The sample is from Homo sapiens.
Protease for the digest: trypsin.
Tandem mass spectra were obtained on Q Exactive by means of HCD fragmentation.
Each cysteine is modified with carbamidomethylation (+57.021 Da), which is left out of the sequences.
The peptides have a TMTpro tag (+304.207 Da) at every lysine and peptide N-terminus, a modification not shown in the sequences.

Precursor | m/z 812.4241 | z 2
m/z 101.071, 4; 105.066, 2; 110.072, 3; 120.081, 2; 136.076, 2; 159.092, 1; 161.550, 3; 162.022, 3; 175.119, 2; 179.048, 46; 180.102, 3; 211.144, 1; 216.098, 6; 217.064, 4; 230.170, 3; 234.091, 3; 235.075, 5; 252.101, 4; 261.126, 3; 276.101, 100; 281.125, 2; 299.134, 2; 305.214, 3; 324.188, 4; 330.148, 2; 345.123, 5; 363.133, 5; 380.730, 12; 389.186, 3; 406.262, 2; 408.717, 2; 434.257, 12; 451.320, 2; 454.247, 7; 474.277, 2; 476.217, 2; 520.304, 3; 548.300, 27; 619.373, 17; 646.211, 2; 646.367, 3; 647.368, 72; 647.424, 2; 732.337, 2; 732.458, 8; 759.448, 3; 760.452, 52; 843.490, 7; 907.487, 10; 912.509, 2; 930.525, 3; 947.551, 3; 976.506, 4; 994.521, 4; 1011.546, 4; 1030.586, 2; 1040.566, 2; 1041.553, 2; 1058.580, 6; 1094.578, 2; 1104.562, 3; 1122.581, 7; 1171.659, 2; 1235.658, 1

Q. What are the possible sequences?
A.
  ENVIM[Oxidation]SQILPC, probability 99%

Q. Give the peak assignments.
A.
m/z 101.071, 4 imm(Q); 105.066, 2 n/a; 110.072, 3 n/a; 120.081, 2 n/a; 136.076, 2 n/a; 159.092, 1 n/a; 161.550, 3 n/a; 162.022, 3 n/a; 175.119, 2 n/a; 179.048, 46 y1; 180.102, 3 n/a; 211.144, 1 internal LP; 216.098, 6 internal SQ; 217.064, 4 internal M[Oxidation]S-H2O; 230.170, 3 n/a; 234.091, 3 n/a; 235.075, 5 internal M[Oxidation]S; 252.101, 4 n/a; 261.126, 3 internal IM[Oxidation]; 276.101, 100 y2; 281.125, 2 n/a; 299.134, 2 n/a; 305.214, 3 tag ion; 324.188, 4 n/a; 330.148, 2 n/a; 345.123, 5 internal M[Oxidation]SQ-H2O; 363.133, 5 internal M[Oxidation]SQ; 380.730, 12 n/a; 389.186, 3 y3; 406.262, 2 a1; 408.717, 2 n/a; 434.257, 12 b1; 451.320, 2 n/a; 454.247, 7 n/a; 474.277, 2 n/a; 476.217, 2 internal IM[Oxidation]SQ; 520.304, 3 a2; 548.300, 27 b2; 619.373, 17 a3; 646.211, 2 n/a; 646.367, 3 n/a; 647.368, 72 b3; 647.424, 2 n/a; 732.337, 2 n/a; 732.458, 8 a4; 759.448, 3 n/a; 760.452, 52 b4; 843.490, 7 b5-CH4SO; 907.487, 10 b5; 912.509, 2 n/a; 930.525, 3 b6-CH4SO; 947.551, 3 n/a; 976.506, 4 b6-H2O; 994.521, 4 b6; 1011.546, 4 n/a; 1030.586, 2 n/a; 1040.566, 2 n/a; 1041.553, 2 n/a; 1058.580, 6 b7-CH4SO; 1094.578, 2 a7; 1104.562, 3 b7-H2O; 1122.581, 7 b7; 1171.659, 2 b8-CH4SO; 1235.658, 1 b8

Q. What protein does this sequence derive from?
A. Serine/threonine-protein phosphatase 2A 65 kDa regulatory subunit A alpha isoform (PPP2R1A, P30153), residues 319 to 329.

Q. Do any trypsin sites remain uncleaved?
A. Zero.

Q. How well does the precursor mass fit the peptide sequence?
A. Against the calculated m/z of 812.4239, the error is +0.2 ppm.

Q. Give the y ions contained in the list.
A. y1, y2 and y3.